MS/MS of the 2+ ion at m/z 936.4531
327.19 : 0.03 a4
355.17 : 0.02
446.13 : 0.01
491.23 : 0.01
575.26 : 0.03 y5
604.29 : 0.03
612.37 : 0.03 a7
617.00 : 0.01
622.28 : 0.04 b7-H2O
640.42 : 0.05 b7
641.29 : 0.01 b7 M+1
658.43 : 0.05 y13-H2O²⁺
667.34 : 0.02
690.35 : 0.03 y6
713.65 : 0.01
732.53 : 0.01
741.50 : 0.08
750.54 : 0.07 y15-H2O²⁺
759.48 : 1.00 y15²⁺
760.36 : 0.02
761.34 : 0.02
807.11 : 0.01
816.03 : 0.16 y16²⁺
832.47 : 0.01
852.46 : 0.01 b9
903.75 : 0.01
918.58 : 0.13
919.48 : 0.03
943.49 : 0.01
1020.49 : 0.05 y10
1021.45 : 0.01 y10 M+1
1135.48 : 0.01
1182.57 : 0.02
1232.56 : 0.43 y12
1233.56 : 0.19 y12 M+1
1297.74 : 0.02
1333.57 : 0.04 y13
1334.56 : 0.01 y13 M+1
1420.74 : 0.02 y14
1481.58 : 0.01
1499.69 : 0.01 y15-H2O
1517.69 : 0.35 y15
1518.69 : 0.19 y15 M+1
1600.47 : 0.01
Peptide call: AGLLPSTPDTSAADESSPR
Estimated confidence: 99%
Mods: none; Elemental formula: C77H126N22O32; Monoisotopic mass: 1870.8908 Da; Precursor mass error: +0.4 ppm; Matched intensity: 85%; Backbone bonds with an ion: 8 of 18; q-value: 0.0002; Observed mass: 1870.892 Da; Order not fixed by the main ion series: A1-L3, P8-D9, T10-A13, E15-R19

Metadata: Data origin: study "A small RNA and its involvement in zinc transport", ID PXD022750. The material is from Haloferax volcanii. Recorded for this sample: strain: H66; genotype: wild type; material: cells; extract: cytosolic fraction; medium: Hv-Ca medium with uracil; time: exponential phase (OD650 0.6-0.74). The digestion used trypsin. The measurements used LTQ Orbitrap Velos as the mass spectrometer and CID for fragmentation. The fragment scans are low resolution (about ±0.5 m/z).